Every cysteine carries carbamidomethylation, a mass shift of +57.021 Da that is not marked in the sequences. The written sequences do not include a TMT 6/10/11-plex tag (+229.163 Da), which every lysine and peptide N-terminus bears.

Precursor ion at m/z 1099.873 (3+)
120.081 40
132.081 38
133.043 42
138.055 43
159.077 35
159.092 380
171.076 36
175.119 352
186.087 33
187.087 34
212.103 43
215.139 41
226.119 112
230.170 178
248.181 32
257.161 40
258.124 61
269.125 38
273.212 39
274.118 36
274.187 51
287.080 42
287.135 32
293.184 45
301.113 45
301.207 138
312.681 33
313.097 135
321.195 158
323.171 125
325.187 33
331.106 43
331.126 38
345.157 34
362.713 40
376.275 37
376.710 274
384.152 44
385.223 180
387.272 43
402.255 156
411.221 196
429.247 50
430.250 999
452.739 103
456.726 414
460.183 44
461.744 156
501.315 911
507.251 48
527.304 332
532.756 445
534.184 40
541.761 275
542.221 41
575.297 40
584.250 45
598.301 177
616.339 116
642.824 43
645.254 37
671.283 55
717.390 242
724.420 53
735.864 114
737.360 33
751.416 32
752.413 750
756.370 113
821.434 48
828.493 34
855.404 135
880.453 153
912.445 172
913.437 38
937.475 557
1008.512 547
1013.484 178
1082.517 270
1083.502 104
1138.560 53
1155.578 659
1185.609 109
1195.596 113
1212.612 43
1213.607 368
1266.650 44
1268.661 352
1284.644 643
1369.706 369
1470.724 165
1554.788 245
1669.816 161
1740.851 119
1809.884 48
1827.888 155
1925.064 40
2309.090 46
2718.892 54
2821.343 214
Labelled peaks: imm(F) = 120.081, imm(C(cam)) = 133.043, int(SA) = 159.077, imm(W) = 159.092, y1 = 175.119, int(GQ) = 186.087, int(TL) = 215.139, int(PQ) = 226.119, cleaved tag = 230.170, y2-17 = 257.161, int(AW) = 258.124, int(GQT-18) = 269.125, a1 = 273.212, int(WS) = 274.118, y2 = 274.187, int(GQT) = 287.135, int(DGQ) = 301.113, b1 = 301.207, int(PPQ) = 323.171, int(TDN) = 331.126, int(AWS) = 345.157, y3 = 387.272, a2 = 402.255, b2 = 430.250, int(WSAD) = 460.183, y4 = 501.315, b3 = 527.304, int(PPQCT) = 584.250, y5 = 616.339, int(PPQCTS) = 671.283, y6 = 717.390, a5 = 724.420, b5 = 752.413, y7 = 880.453, b6 = 912.445, y8 = 937.475, y9 = 1008.512, b7 = 1013.484, b8-18 = 1082.517, b8-17 = 1083.502, y10-17 = 1138.560, y10 = 1155.578, a9 = 1185.609, b9-18 = 1195.596, b9 = 1213.607, y11 = 1268.661, b10 = 1284.644, y12 = 1369.706, b11 = 1470.724, y14 = 1554.788, y15 = 1669.816, y16 = 1740.851, y17-18 = 1809.884, y17 = 1827.888
Call: AEPPQCTSLAWSADGQTLFAGYTDNLVR (confidence 0.99)
PTMs: only the fixed ones
Elemental formula: C142[13C]4H222N37[15N]O47S
Calculated mass: 3296.5975 Da
Bond coverage: 24 of 27
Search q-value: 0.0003
Residues the ladder does not order: P4-Q5, S8-L9, G15-Q16

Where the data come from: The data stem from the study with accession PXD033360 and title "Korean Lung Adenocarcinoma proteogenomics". Derived from Homo sapiens. Sample details: material: lung tissue; clinical group: never-smoker lung adenocarcinoma without EGFR or ALK alteration; extract: tryptic peptides, high-pH reversed-phase fraction, global proteome; fraction: 14. The proteins had been digested by trypsin. Data were collected with HCD fragmentation on Q Exactive.